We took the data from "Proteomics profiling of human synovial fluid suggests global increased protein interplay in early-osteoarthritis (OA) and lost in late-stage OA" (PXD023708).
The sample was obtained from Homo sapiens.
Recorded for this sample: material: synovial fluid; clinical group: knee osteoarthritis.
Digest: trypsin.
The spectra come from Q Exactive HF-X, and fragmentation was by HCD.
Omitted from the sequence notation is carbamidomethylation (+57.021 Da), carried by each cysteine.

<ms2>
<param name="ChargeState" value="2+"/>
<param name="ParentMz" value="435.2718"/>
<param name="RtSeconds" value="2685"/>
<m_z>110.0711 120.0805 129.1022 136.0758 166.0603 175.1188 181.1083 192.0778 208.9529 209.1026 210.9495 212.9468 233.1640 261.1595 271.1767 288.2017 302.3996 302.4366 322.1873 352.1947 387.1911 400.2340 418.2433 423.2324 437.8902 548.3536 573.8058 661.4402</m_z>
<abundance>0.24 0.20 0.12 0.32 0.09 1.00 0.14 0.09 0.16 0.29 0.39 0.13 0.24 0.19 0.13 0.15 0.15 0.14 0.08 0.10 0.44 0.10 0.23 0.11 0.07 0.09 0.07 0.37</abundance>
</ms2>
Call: AHLLFLR
Probability: 90%
Error: +0.8 ppm
Intensity explained: 57%
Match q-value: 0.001
Protein: Alpha-1-acid glycoprotein 2 (ORM2, P19652)
Protein positions: 117-123
Taxon: Homo sapiens
Cleavage: one end was not made by the enzyme
Matched peaks: 110.07 = imm H | 120.08 = imm F | 175.12 = y1 | 181.11 = a2 | 209.10 = b2 | 233.16 = int(LF-CO) | 261.16 = int(LF) | 271.18 = y2-NH3 | 288.20 = y2 | 322.19 = b3 | 418.24 = y3-NH3 | 548.35 = y4 | 661.44 = y5